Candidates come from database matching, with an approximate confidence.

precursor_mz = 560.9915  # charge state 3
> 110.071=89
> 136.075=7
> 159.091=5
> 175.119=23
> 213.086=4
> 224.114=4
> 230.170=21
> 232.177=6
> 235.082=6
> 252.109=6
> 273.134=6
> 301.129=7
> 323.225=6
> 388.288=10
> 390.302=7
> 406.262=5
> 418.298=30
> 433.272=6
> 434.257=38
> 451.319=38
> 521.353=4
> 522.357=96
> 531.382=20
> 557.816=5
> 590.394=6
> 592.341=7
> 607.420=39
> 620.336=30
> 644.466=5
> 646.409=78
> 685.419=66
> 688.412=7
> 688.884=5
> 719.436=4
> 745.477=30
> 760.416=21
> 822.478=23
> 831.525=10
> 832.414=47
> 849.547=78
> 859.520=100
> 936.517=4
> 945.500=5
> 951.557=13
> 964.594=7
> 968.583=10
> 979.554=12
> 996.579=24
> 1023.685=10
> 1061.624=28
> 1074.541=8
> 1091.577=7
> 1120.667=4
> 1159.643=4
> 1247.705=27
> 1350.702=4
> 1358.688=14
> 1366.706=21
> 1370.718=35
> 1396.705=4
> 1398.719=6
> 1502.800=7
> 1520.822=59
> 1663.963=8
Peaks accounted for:
  159.091 imm W
  175.119 y1
  406.262 a1
  434.257 b1
  590.394 y2-17
  592.341 a2
  607.420 y2
  620.336 b2
  719.436 y3-17
  832.414 b4
  849.547 y4
  945.500 b5
  1061.624 y6
  1074.541 b6
  1247.705 y7
Possible peptides: {"(+304.21)-EWPDLEK(+304.21)R": "very high"}
Modifications: a TMTpro tag on the N-terminus and a TMTpro tag on K7
Formula: C64[13C]14H123N15[15N]4O21
Calculated mass: 1679.9492 Da
Backbone bonds with an ion: 6 of 7
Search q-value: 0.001
Observed mass: 1679.953 Da
Residues whose order the peaks leave open: P3-D4

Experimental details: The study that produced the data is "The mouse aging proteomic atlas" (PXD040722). Sample origin: Mus musculus. Sample details: strain: C57BL/6J; genotype: wild type; mixed in run: ages 6, 15, 24 and 30 months. Digestion enzyme: trypsin. Measurements were performed with Orbitrap Fusion Lumos as the instrument.